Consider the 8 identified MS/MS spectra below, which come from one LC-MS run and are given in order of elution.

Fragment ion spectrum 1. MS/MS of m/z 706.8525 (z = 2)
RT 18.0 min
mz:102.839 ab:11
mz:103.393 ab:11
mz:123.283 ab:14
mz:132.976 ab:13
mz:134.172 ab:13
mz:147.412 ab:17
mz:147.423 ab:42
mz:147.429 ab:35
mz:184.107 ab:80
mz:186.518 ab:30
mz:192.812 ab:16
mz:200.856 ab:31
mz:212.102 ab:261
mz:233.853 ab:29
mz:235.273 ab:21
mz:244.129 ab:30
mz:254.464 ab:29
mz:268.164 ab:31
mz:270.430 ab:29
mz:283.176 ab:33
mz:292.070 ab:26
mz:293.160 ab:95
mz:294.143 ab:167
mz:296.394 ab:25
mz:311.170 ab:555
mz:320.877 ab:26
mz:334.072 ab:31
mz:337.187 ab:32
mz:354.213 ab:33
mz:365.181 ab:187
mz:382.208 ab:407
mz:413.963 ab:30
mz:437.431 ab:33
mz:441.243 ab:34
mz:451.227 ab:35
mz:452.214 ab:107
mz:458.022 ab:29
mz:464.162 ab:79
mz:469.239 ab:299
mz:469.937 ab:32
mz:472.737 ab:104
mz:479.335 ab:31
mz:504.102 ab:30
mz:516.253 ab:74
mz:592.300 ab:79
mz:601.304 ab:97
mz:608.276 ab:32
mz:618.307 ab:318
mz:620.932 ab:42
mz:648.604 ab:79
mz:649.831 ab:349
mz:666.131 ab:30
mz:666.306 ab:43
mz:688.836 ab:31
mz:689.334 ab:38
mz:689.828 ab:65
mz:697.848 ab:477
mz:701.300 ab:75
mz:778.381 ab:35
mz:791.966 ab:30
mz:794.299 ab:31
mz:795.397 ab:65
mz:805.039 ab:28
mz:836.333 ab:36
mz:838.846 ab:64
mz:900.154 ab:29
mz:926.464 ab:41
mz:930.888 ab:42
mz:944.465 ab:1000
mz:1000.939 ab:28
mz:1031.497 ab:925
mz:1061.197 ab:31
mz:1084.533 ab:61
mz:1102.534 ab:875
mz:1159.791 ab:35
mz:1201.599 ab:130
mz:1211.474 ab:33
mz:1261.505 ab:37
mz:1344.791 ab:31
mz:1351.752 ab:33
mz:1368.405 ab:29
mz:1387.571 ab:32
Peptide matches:
1) NPVASPTQPSGTEK, probability 90%
Calculated mass: 1411.6943 Da; Share of listed intensity explained: 79%; Precursor neutral mass: 1411.690 Da
Assigned peaks: 184.107 (a2); 212.102 (b2); 268.164 (int(PVA)); 283.176 (a3); 293.160 (b3-H2O); 294.143 (b3-NH3); 311.170 (b3); 354.213 (a4); 365.181 (b4-NH3); 382.208 (b4); 441.243 (a5); 451.227 (b5-H2O); 452.214 (b5-NH3); 469.239 (b5); 472.737 (y9^2); 516.253 (y10^2); 592.300 (y12-H2O^2); 601.304 (y12^2); 618.307 (y6); 649.831 (y13^2); 697.848 (precursor-H2O^2); 795.397 (b8); 944.465 (y9); 1031.497 (y10); 1084.533 (y11-H2O); 1102.534 (y11); 1201.599 (y12)

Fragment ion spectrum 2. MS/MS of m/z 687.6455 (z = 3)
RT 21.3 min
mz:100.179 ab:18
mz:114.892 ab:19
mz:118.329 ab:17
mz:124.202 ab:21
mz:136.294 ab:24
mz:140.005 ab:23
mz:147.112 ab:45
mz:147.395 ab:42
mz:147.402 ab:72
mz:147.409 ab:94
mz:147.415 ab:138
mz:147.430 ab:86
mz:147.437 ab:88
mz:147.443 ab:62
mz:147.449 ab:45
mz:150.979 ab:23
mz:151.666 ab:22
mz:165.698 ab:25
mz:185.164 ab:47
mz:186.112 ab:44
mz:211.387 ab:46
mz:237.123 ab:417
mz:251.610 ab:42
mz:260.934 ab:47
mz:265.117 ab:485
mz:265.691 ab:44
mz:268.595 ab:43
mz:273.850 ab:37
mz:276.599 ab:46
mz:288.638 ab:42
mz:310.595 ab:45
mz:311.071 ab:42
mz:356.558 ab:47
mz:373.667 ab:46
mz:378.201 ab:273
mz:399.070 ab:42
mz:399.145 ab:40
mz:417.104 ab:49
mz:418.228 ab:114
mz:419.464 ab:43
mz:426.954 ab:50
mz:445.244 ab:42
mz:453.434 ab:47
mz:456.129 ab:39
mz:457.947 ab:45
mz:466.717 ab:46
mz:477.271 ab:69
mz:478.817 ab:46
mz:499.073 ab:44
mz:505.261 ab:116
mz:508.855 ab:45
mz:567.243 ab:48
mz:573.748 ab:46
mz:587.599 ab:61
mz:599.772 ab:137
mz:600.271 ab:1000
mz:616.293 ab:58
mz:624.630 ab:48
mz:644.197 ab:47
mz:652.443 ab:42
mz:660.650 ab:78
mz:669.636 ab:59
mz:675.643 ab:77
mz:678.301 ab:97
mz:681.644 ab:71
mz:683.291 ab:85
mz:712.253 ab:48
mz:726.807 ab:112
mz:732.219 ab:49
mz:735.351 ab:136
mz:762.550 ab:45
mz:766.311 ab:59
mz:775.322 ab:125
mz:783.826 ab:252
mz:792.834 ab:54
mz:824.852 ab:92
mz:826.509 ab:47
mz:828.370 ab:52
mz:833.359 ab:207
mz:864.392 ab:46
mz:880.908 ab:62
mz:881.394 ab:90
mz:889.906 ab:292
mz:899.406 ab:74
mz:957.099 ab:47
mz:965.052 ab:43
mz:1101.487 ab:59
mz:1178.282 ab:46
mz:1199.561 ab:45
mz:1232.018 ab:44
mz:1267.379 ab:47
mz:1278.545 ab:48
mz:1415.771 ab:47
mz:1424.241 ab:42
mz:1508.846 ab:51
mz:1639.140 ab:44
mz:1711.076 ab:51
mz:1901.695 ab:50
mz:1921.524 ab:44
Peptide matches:
1) TYLVNSSDSGSSQTESPSSK, probability 90%
Calculated mass: 2059.9182 Da; Share of listed intensity explained: 36%; Precursor neutral mass: 2059.915 Da
Assigned peaks: 147.112 (y1); 237.123 (a2); 265.117 (b2); 378.201 (b3); 418.228 (y4); 466.717 (y9-H2O^2); 477.271 (b4); 505.261 (y5); 616.293 (y6-H2O); 681.644 (precursor-H2O^3); 683.291 (y14-H2O^2); 726.807 (y15-H2O^2); 735.351 (y7); 783.826 (y16-H2O^2); 792.834 (y16^2); 833.359 (y17-H2O^2); 889.906 (y18-H2O^2); 1278.545 (y13-H2O)

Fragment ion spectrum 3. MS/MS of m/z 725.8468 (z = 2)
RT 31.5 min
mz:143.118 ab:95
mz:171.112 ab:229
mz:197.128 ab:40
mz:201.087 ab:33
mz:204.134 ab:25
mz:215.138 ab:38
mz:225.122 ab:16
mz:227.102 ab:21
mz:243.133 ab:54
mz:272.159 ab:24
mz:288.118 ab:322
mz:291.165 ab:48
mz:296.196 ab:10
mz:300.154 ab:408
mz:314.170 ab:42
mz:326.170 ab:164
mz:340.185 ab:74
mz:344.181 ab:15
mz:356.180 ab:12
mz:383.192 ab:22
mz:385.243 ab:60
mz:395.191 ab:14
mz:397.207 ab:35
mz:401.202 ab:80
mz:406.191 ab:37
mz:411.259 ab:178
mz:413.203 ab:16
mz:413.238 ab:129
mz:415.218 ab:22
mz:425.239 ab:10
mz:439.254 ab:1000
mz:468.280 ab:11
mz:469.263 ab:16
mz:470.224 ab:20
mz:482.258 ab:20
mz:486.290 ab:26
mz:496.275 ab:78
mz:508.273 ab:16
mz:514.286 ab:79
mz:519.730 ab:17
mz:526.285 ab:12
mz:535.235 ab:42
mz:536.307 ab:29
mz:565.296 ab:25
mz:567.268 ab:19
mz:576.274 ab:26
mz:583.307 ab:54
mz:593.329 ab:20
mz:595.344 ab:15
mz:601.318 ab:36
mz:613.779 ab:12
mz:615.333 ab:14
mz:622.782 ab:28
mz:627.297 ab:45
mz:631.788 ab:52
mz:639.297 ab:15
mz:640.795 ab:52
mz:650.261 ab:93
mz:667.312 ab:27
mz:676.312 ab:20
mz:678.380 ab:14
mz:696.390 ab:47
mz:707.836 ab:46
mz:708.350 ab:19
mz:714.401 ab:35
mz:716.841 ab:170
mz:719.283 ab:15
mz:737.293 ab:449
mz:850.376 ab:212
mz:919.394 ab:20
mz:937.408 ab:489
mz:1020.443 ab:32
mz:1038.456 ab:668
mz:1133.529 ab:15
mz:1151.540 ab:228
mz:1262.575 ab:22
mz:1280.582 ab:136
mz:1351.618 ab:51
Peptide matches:
1) VAELTSLSDEDSGK, probability 99%
Calculated mass: 1449.6835 Da; Share of listed intensity explained: 68%; Precursor neutral mass: 1449.679 Da
Assigned peaks: 143.118 (a2); 171.112 (b2); 197.128 (int(LT-H2O)); 201.087 (int(AE)); 204.134 (y2); 215.138 (int(LT)); 225.122 (int(EL-H2O)); 243.133 (int(EL)); 272.159 (a3); 291.165 (y3); 300.154 (b3); 314.170 (int(AEL)); 326.170 (int(ELT-H2O)); 344.181 (int(ELT)); 385.243 (a4); 406.191 (y4); 413.238 (b4); 415.218 (int(AELT)); 486.290 (a5); 496.275 (b5-H2O); 514.286 (b5); 519.730 (y10^2); 535.235 (y5); 567.268 (y11-H2O^2); 576.274 (y11^2); 583.307 (b6-H2O); 601.318 (b6); 631.788 (y12-H2O^2); 640.795 (y12^2); 650.261 (y6); 667.312 (y13-H2O^2); 676.312 (y13^2); 696.390 (b7-H2O); 714.401 (b7); 716.841 (precursor-H2O^2); 719.283 (y7-H2O); 737.293 (y7); 850.376 (y8); 919.394 (y9-H2O); 937.408 (y9); 1020.443 (y10-H2O); 1038.456 (y10); 1133.529 (y11-H2O); 1151.540 (y11); 1262.575 (y12-H2O); 1280.582 (y12); 1351.618 (y13)

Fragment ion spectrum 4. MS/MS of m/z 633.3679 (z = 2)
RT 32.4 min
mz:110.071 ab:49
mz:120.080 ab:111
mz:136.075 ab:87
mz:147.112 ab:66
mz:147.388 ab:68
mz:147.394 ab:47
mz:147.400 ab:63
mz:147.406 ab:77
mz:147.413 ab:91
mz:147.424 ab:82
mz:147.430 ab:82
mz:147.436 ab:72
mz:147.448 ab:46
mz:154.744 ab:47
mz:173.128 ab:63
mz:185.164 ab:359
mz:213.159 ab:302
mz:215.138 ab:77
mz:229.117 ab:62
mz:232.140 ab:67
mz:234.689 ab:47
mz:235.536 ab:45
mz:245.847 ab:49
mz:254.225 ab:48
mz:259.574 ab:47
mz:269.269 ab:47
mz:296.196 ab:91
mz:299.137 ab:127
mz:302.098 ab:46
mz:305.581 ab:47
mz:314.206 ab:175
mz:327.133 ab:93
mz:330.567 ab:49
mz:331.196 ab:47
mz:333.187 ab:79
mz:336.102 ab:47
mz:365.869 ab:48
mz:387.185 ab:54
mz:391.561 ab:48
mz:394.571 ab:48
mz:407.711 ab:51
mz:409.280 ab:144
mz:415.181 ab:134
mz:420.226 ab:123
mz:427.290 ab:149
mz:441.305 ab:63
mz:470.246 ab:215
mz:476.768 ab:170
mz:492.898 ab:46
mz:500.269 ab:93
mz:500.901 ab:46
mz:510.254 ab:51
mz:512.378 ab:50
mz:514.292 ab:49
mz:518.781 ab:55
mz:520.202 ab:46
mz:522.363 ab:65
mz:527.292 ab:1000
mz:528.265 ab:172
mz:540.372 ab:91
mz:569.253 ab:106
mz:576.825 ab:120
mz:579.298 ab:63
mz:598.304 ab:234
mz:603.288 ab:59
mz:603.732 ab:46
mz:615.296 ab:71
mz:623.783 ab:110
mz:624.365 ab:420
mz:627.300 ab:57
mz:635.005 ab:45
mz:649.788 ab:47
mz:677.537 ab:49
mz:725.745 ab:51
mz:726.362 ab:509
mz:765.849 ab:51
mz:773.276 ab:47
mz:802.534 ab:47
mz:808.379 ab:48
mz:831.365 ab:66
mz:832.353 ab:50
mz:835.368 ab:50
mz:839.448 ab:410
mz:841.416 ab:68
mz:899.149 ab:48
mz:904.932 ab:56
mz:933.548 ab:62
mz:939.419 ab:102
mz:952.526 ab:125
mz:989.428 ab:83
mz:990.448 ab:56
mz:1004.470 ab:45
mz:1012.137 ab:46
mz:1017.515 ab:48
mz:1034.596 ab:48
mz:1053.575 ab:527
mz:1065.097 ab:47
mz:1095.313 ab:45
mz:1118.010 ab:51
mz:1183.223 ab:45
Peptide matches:
1) IVTLLQQHTGR, probability 99%
Calculated mass: 1264.7252 Da; Share of listed intensity explained: 56%; Precursor neutral mass: 1264.721 Da
Assigned peaks: 110.071 (Imm-H); 185.164 (a2); 213.159 (b2); 215.138 (int(TL)); 232.140 (y2); 296.196 (b3-H2O); 314.206 (b3); 333.187 (y3); 409.280 (b4-H2O); 420.226 (y7^2); 427.290 (b4); 470.246 (y4); 476.768 (y8^2); 512.378 (a5); 518.781 (y9-NH3^2); 522.363 (b5-H2O); 527.292 (y9^2); 540.372 (b5); 576.825 (y10^2); 598.304 (y5); 624.365 (precursor-H2O^2); 726.362 (y6); 839.448 (y7); 933.548 (b8); 952.526 (y8); 1034.596 (b9); 1053.575 (y9)

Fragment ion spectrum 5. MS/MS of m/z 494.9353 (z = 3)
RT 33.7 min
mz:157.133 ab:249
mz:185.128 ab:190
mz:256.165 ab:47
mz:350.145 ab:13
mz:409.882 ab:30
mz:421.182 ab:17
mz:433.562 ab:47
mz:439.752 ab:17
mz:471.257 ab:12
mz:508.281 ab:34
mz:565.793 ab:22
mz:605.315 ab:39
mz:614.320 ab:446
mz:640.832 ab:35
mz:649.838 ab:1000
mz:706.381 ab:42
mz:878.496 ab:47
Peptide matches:
1) ALAPDHPSLAYTVK, probability 90%
Calculated mass: 1481.7878 Da; Share of listed intensity explained: 98%; Precursor neutral mass: 1481.784 Da
Assigned peaks: 157.133 (a2); 185.128 (b2); 256.165 (b3); 350.145 (int(PDH)); 409.882 (y11^3); 421.182 (int(APDH)); 433.562 (y12^3); 439.752 (y8^2); 471.257 (y13^3); 508.281 (y9^2); 565.793 (y10^2); 614.320 (y11^2); 640.832 (y12-H2O^2); 649.838 (y12^2); 706.381 (y13^2); 878.496 (y8)

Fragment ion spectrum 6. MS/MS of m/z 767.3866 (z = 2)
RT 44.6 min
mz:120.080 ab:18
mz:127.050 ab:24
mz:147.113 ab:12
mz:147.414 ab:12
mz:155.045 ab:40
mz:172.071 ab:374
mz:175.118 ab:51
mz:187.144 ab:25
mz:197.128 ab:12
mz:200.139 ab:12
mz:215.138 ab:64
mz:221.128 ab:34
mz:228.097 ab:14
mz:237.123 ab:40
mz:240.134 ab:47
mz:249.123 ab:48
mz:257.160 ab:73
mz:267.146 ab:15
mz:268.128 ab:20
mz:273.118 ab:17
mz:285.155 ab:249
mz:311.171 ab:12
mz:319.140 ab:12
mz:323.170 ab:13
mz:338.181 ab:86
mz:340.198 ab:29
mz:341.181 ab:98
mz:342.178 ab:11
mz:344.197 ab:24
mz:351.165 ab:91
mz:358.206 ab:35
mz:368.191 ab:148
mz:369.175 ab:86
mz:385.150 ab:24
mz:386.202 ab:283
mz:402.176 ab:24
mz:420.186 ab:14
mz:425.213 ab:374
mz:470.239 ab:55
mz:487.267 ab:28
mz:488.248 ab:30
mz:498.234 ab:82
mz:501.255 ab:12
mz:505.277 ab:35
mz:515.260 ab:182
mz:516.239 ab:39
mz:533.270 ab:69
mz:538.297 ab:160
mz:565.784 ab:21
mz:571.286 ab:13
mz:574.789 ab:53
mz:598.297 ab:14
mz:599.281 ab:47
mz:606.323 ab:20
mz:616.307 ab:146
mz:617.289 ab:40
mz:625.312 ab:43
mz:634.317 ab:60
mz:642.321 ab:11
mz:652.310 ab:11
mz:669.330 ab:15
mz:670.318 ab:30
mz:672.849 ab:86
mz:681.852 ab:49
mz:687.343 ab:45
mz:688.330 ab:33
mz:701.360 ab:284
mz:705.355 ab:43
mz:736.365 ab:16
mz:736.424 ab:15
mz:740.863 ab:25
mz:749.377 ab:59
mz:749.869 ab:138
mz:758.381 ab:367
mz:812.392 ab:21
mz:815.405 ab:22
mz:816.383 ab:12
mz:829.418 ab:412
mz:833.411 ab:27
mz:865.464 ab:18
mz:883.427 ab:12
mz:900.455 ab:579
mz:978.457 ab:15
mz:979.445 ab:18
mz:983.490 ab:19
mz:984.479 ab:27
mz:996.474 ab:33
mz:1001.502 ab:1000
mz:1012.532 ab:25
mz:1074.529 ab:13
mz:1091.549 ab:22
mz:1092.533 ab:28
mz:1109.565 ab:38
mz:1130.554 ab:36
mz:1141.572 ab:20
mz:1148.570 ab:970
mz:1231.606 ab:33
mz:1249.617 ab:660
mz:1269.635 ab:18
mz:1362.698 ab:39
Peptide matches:
1) GNLTFTAQYLSYR, probability 99%
Calculated mass: 1532.7623 Da; Share of listed intensity explained: 87%; Precursor neutral mass: 1532.759 Da
Assigned peaks: 120.080 (Imm-F); 155.045 (b2-NH3); 172.071 (b2); 175.118 (y1); 187.144 (int(LT-CO)); 197.128 (int(LT-H2O)); 215.138 (int(LT)); 221.128 (int(TF-CO)); 249.123 (int(TF)); 257.160 (a3); 267.146 (b3-H2O); 268.128 (b3-NH3); 285.155 (b3); 338.181 (y2); 358.206 (a4); 368.191 (b4-H2O); 369.175 (b4-NH3); 386.202 (b4); 425.213 (y3); 501.255 (y8^2); 505.277 (a5); 515.260 (b5-H2O); 516.239 (b5-NH3); 533.270 (b5); 538.297 (y4); 565.784 (y9-H2O^2); 574.789 (y9^2); 606.323 (a6); 616.307 (b6-H2O); 617.289 (b6-NH3); 625.312 (y10^2); 634.317 (b6); 672.849 (y11-H2O^2); 681.852 (y11^2); 687.343 (b7-H2O); 688.330 (b7-NH3); 701.360 (y5); 705.355 (b7); 758.381 (precursor-H2O^2); 812.392 (y6-NH3); 815.405 (b8-H2O); 816.383 (b8-NH3); 829.418 (y6); 833.411 (b8); 883.427 (y7-NH3); 900.455 (y7); 978.457 (b9-H2O); 979.445 (b9-NH3); 983.490 (y8-H2O); 984.479 (y8-NH3); 996.474 (b9); 1001.502 (y8); 1091.549 (b10-H2O); 1092.533 (b10-NH3); 1109.565 (b10); 1130.554 (y9-H2O); 1148.570 (y9); 1231.606 (y10-H2O); 1249.617 (y10); 1362.698 (y11)

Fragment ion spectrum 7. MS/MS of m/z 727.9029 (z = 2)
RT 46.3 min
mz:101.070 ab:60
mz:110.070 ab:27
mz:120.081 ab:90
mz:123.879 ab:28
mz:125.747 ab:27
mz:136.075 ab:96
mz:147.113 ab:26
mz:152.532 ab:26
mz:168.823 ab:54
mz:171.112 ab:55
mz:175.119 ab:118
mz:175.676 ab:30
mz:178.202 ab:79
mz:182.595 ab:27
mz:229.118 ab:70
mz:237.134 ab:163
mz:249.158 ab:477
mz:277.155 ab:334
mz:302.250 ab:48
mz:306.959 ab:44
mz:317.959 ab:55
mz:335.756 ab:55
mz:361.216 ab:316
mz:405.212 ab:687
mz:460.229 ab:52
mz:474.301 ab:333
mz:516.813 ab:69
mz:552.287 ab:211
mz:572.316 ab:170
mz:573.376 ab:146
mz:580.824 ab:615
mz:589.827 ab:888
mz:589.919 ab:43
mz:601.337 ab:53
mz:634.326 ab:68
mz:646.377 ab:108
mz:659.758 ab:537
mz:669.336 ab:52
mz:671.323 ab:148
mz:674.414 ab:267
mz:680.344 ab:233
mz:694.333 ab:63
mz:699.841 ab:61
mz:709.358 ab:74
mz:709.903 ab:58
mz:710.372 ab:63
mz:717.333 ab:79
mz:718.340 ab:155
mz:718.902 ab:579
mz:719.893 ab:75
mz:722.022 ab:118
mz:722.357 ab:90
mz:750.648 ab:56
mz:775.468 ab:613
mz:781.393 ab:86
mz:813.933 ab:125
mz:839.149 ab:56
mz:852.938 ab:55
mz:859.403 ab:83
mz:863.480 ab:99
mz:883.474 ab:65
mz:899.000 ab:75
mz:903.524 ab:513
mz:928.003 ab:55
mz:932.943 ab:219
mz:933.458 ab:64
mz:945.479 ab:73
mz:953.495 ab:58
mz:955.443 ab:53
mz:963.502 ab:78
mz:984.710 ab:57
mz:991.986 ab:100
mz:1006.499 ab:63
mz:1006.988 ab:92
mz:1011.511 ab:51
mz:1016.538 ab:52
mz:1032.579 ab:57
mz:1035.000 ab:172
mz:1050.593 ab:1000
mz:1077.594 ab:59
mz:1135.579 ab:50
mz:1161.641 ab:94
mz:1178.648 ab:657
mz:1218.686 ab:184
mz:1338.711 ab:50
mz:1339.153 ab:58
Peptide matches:
1) YIQFQTTVLSVR, probability 99%
Calculated mass: 1453.7929 Da; Share of listed intensity explained: 64%; Precursor neutral mass: 1453.791 Da
Assigned peaks: 101.070 (Imm-Q); 120.081 (Imm-F); 136.075 (Imm-Y); 175.119 (y1); 249.158 (a2); 277.155 (b2); 361.216 (y3); 405.212 (b3); 474.301 (y4); 552.287 (b4); 573.376 (y5); 580.824 (y10-H2O^2); 589.827 (y10^2); 646.377 (y11^2); 674.414 (y6); 680.344 (b5); 718.902 (precursor-H2O^2); 775.468 (y7); 781.393 (b6); 903.524 (y8); 963.502 (b8-H2O); 1032.579 (y9-H2O); 1050.593 (y9); 1161.641 (y10-NH3); 1178.648 (y10)

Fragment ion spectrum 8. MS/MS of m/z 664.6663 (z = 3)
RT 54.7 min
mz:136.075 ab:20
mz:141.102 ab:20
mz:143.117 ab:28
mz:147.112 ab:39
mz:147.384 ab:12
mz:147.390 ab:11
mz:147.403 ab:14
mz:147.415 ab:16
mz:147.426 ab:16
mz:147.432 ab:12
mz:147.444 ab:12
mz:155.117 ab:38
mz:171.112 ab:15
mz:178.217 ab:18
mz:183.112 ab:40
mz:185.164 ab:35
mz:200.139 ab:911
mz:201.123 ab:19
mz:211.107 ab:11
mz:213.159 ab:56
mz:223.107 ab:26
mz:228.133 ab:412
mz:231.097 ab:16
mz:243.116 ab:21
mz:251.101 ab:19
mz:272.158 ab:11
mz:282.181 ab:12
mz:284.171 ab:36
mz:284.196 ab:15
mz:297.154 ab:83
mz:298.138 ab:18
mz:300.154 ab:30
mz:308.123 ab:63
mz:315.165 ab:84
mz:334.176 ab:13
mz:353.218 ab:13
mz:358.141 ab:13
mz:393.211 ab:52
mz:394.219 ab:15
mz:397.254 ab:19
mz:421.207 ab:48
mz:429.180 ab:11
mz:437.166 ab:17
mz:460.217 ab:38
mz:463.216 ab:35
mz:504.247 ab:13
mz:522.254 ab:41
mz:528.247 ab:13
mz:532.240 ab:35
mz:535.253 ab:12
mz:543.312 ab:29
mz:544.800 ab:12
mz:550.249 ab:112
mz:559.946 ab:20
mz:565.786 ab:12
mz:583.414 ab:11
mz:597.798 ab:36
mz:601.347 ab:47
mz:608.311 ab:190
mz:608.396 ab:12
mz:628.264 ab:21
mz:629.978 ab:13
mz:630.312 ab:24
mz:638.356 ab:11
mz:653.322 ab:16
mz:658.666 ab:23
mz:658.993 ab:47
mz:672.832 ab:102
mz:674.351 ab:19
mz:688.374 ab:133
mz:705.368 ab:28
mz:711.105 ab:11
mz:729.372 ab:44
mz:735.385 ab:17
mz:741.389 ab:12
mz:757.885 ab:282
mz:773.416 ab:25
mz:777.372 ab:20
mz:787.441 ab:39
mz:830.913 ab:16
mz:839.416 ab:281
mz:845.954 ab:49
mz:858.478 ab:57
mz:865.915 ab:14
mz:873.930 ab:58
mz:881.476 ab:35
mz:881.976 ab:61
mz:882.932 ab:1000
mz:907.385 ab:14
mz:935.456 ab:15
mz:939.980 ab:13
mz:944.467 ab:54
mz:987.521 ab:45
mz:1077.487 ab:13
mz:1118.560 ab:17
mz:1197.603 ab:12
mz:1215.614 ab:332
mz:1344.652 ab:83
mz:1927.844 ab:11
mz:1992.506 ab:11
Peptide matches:
1) NISYGIEPMEAVSGFIHK, probability 99%
Calculated mass: 1990.9822 Da; Share of listed intensity explained: 80%; Precursor neutral mass: 1990.977 Da
Assigned peaks: 136.075 (Imm-Y); 143.117 (int(GI-CO)); 147.112 (y1); 171.112 (int(GI)); 183.112 (int(IS-H2O)); 200.139 (a2); 201.123 (int(IS)); 211.107 (b2-NH3); 223.107 (int(SY-CO)); 228.133 (b2); 251.101 (int(SY)); 284.171 (y2); 297.154 (b3-H2O); 298.138 (b3-NH3); 300.154 (int(GIE)); 308.123 (int(SYG)); 315.165 (b3); 334.176 (int(YGI)); 358.141 (int(EPM)); 397.254 (y3); 421.207 (int(ISYG)); 429.180 (int(PMEA)); 460.217 (b4-H2O); 463.216 (int(YGIE)); 528.247 (int(PMEAV)); 535.253 (b5); 559.946 (y15^3); 601.347 (y5); 608.311 (y11^2); 658.666 (precursor-H2O^3); 658.993 (precursor-NH3^3); 672.832 (y12^2); 688.374 (y6); 729.372 (y13^2); 757.885 (y14^2); 777.372 (b7); 787.441 (y7); 839.416 (y15^2); 858.478 (y8); 873.930 (y16-H2O^2); 882.932 (y16^2); 987.521 (y9); 1118.560 (y10); 1197.603 (y11-H2O); 1215.614 (y11); 1344.652 (y12)

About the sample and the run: Sample conditions: run type: standard. The method of fragmentation was HCD. Source: synthetic peptides.